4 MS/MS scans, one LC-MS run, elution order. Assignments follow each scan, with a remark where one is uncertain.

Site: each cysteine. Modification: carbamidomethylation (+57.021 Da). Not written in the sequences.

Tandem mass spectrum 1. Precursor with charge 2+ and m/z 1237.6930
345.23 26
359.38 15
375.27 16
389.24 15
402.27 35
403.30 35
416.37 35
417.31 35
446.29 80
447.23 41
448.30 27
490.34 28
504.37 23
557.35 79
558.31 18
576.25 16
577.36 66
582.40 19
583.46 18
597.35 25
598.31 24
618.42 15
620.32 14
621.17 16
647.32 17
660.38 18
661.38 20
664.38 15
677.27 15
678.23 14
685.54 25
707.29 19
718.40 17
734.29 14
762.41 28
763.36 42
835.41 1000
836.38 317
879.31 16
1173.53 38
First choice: unassigned
Measured neutral mass: 2473.371 Da

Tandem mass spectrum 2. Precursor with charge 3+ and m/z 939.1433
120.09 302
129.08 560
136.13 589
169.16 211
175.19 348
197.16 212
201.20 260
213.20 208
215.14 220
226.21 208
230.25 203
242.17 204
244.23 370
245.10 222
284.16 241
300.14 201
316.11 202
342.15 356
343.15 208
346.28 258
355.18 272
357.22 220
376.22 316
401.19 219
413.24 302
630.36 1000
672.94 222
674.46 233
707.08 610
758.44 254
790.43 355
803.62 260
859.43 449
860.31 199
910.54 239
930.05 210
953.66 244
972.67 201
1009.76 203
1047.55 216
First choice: DN(-17.03)EVDKILGLEIGADDYITKPFNPR
ID confidence: 0.35
Could also be: n/a
Measured neutral mass: 2814.408 Da
Ion assignments: 630.36 [y5] | 136.13 [imm(Y)] | 859.43 [y7] | 342.15 [b3] | 175.19 [y1] | 413.24 [a4] | 120.09 [imm(F)] | 758.44 [y6] | 953.66 [y17 2+] | 910.54 [b8] | 213.20 [b2] | 972.67 [y8] | 860.31 [y7 M+1]

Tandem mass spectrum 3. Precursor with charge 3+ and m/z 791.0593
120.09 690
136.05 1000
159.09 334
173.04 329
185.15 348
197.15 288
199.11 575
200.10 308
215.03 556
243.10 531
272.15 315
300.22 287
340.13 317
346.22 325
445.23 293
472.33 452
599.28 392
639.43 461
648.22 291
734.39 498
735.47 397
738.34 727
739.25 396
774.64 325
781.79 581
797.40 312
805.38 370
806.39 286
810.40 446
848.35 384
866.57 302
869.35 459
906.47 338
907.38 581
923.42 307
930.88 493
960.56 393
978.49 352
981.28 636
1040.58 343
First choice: no peptide assigned
Measured neutral mass: 2370.156 Da

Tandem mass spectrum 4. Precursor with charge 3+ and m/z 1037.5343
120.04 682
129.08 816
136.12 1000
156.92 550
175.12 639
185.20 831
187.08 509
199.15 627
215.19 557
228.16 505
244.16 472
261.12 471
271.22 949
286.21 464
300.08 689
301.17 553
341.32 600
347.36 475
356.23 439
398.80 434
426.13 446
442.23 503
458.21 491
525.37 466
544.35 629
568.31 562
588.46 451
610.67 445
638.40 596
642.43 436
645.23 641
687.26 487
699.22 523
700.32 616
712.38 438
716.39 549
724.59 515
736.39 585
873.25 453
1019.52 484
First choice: unassigned
Measured neutral mass: 3109.581 Da

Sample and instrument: Protein digestion was performed with trypsin. The data come from Orbitrap Fusion Lumos. Fragments were measured at unit resolution, so match them within 0.5 m/z.